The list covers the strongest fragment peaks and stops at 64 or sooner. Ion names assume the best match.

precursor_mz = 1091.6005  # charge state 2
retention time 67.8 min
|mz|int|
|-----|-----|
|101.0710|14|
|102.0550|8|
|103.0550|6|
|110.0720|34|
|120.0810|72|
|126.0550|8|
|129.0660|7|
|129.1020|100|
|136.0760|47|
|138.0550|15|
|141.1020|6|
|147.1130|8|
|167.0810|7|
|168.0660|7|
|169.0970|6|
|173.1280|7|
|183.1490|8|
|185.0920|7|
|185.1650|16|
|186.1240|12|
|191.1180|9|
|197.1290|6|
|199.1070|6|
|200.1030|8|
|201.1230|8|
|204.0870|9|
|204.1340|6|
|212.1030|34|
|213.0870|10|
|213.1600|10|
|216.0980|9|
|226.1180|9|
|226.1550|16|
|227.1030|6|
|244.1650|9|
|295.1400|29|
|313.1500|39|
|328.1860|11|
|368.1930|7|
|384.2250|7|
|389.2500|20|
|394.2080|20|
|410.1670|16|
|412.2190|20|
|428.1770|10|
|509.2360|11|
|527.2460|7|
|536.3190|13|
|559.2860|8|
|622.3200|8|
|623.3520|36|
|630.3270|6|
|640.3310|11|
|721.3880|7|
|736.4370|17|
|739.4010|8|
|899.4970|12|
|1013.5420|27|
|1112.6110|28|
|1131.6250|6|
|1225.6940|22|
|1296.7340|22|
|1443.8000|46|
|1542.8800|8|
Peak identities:
129.1020 y1-H2O
120.0810 imm F
136.0760 imm Y
1443.8000 y12
313.1500 internal-PNT
623.3520 y5
212.1030 internal-PN
295.1400 internal-PNT-H2O
1112.6110 y9
1013.5420 y8
1296.7340 y11
1225.6940 y10
389.2500 y3
412.2190 internal-PNTV
736.4370 y6
185.1650 a2
536.3190 y4
899.4970 y7
186.1240 y2-H2O
640.3310 b6
328.1860 b3
428.1770 internal-DPNT
213.1600 b2
213.0870 internal-DP
216.0980 internal-NT
739.4010 b7
201.1230 internal-TV
147.1130 y1
622.3200 b6-H2O
559.2860 internal-PNTVF
1542.8800 y13
185.0920 internal-DP-CO
173.1280 internal-TV-CO
721.3880 b7-H2O
630.3270 internal-PNTVFA
204.1340 y2
Proposed peptides: {"VLDPNTVFALVNYISFK(cam)GK": 0.90}
Modified residues: carbamidomethylation on K17
Chemical formula: C103H160N24O28
Precursor mass error: +1.4 ppm
Protein match: Alpha-1-antiproteinase (SERPINA1, P34955)
Species: Bos taurus
Observed mass: 2181.186 Da
Stretches of unproven order: V1-L2, P4-T6

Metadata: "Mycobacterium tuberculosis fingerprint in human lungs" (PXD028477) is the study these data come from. Organisms in this study: Homo sapiens and Mycobacterium tuberculosis H37Rv. The sample: material: exhaled breath condensate; extract: total protein, trypsin digest. The enzyme used for digestion was trypsin. Data were collected on Q Exactive HF-X.